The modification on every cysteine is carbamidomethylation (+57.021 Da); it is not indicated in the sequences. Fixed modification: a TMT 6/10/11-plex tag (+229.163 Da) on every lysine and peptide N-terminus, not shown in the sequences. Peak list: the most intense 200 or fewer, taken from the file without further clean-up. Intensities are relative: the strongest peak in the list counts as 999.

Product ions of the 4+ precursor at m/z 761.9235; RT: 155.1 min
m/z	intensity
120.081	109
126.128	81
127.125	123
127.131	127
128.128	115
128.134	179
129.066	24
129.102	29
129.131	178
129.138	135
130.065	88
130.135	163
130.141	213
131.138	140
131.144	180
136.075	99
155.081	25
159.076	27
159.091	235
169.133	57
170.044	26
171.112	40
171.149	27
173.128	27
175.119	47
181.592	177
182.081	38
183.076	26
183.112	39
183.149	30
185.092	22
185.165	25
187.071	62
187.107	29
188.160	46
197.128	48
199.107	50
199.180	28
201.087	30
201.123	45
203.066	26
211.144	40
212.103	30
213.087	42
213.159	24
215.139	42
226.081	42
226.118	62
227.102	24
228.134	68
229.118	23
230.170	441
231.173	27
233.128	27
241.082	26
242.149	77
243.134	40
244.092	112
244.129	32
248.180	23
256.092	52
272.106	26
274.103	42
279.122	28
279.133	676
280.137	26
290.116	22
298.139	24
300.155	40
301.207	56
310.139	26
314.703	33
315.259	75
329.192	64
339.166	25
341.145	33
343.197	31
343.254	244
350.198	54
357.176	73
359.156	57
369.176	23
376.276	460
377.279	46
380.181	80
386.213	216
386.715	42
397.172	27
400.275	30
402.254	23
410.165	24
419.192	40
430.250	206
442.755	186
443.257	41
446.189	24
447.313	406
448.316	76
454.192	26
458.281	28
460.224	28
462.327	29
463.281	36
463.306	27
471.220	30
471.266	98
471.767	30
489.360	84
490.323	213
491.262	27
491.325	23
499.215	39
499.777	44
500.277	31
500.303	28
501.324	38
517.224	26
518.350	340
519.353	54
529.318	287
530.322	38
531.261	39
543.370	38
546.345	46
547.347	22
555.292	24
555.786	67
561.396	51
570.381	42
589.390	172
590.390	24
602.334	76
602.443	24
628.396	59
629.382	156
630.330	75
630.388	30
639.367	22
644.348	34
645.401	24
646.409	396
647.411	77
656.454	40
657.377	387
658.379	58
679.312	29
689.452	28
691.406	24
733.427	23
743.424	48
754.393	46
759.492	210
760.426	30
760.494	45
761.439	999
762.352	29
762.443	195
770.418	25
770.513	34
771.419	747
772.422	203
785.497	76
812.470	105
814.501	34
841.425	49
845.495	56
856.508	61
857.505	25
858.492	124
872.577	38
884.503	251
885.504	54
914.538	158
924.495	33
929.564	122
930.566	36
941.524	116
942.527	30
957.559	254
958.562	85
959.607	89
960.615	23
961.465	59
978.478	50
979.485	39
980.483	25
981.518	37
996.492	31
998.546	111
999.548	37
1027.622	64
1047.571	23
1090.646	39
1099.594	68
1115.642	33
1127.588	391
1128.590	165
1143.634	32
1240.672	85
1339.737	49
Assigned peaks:
376.276: y1 +K
447.313: y2 +A
518.350: y3 +A
646.409: y4 +Q
759.492: y5 +I
872.577: y6 +L
959.607: y7 +S
1090.646: y8 +M
301.207: b1 +A
430.250: b2 +E
529.318: b3 +V
657.377: b4 +Q
771.419: b5 +N
884.503: b6 +L
941.524: b7 +G
998.546: b8 +G
1127.588: b9 +E
1240.672: b10 +L
1339.737: b11 +V
628.396: y4-18
629.382: y4-17
639.367: b4-18
754.393: b5-17
924.495: b7-17
981.518: b8-17
402.254: a2
501.324: a3
743.424: a5
856.508: a6
1099.594: a9
159.076: internal SA
171.112: internal LG
173.128: internal SL-28
183.112: internal SL-18
185.165: internal LV-28
187.071: internal GE
187.107: internal VS
201.123: internal SL
203.066: internal DS
213.159: internal LV
215.139: internal EL-28
226.081: internal GGE-18
226.118: internal VSG-18
228.134: internal VQ
229.118: internal EV
242.149: internal IQ
243.134: internal EL
244.092: internal GGE
244.129: internal VSG
256.092: internal DSA-18
272.106: internal SAM-18
274.103: internal DSA
290.116: internal SAM
300.155: internal GEL
339.166: internal EVQ-18
343.197: internal VVSG
357.176: internal EVQ
359.156: internal SGVD
471.220: internal EVQN
230.170: cleaved tag
126.128: reporter ion
127.125: reporter ion
127.131: reporter ion
128.128: reporter ion
128.134: reporter ion
129.131: reporter ion
129.138: reporter ion
130.135: reporter ion
130.141: reporter ion
131.138: reporter ion
131.144: reporter ion
231.173: cleaved tag M+1
377.279: y1 M+1
448.316: y2 M+1
519.353: y3 M+1
530.322: b3 M+1
630.388: y4-17 M+1
647.411: y4 M+1
658.379: b4 M+1
760.494: y5 M+1
772.422: b5 M+1
857.505: a6 M+1
885.504: b6 M+1
942.527: b7 M+1
960.615: y7 M+1
999.548: b8 M+1
1128.590: b9 M+1
Best match: AEVQNLGGELVVSGVDSAMSLIQAAK, almost certain, 99%
Modifications: only the fixed ones
Elemental formula: C126[13C]8H228N32[15N]2O43S
Calculated monoisotopic mass: 3043.6629 Da
Mass error: +0.6 ppm
Explained intensity: 55%
Cleavages seen: 19 of 25

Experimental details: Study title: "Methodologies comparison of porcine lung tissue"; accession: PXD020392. Source species: Sus scrofa domesticus. Recorded for this sample: material: lung tissue; tmt mix: control and hydrogen sulfide inhalation lung samples; fraction: fraction 4. Digestion enzyme: trypsin. Which instrument and fragmentation? Orbitrap Fusion Lumos and HCD.